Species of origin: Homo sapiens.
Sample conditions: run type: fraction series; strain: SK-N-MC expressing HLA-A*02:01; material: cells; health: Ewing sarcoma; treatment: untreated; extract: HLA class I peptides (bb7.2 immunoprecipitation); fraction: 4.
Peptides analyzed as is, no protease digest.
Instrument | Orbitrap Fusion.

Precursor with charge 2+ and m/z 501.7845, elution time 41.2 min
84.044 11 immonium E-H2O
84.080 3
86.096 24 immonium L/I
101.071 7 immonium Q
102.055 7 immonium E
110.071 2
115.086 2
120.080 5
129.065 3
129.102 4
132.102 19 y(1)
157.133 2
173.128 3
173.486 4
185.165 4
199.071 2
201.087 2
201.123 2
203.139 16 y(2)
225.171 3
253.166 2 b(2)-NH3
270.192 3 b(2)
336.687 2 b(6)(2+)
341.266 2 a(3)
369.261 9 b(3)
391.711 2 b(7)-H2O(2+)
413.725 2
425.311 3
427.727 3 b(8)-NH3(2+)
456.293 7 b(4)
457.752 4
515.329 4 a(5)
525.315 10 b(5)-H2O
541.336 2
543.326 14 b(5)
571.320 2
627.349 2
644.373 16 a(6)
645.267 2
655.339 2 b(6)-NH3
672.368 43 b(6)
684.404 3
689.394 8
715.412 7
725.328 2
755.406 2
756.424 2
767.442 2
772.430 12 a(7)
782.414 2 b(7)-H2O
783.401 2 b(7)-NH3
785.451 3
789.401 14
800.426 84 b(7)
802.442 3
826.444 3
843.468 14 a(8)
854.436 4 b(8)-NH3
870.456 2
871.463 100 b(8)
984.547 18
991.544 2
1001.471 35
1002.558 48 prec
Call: RLVSSEQAL (confidence 99%)
Molecular formula: C42H75N13O15 | Mass error: +3.9 ppm | Backbone bonds with an ion: 7 of 8 | Source protein: Integrator complex subunit 11 (INTS11, Q5TA45) | Species: Homo sapiens | Stretches of unproven order: R1-L2